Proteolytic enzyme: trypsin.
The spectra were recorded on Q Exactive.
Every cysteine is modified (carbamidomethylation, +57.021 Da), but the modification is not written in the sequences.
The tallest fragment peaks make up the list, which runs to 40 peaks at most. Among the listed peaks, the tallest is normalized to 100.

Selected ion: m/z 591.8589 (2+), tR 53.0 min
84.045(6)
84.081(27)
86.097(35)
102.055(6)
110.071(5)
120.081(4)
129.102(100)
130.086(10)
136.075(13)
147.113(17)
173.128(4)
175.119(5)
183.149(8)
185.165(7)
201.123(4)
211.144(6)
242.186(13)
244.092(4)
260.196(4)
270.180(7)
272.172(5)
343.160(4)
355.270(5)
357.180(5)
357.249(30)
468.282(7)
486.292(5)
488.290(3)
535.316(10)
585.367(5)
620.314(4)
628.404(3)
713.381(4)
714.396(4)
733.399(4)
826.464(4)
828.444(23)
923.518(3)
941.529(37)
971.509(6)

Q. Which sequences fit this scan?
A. IKINEVEPIK
Assignment confidence: confident, 99%

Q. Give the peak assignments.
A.
| m/z | ion |
|---|---|
| 84.045 | immonium E-H2O |
| 84.081 | immonium K-NH3 |
| 86.097 | immonium L/I |
| 102.055 | immonium E |
| 129.102 | y1-H2O+ |
| 130.086 | y1-NH3+ |
| 147.113 | y1+ |
| 183.149 | internal PI-CO |
| 211.144 | internal PI |
| 242.186 | b2+ |
| 244.092 | internal NE |
| 260.196 | y2+ |
| 343.160 | internal NEV |
| 355.270 | b3+ |
| 357.249 | y3+ |
| 468.282 | y4-H2O+ |
| 486.292 | y4+ |
| 535.316 | y9++ |
| 714.396 | y6+ |
| 826.464 | b7+ |
| 828.444 | y7+ |
| 923.518 | b8+ |
| 941.529 | y8+ |

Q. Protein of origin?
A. Glucosidase II subunit alpha (MEDL_10364, A0A8S3QER1), residues 94 to 103.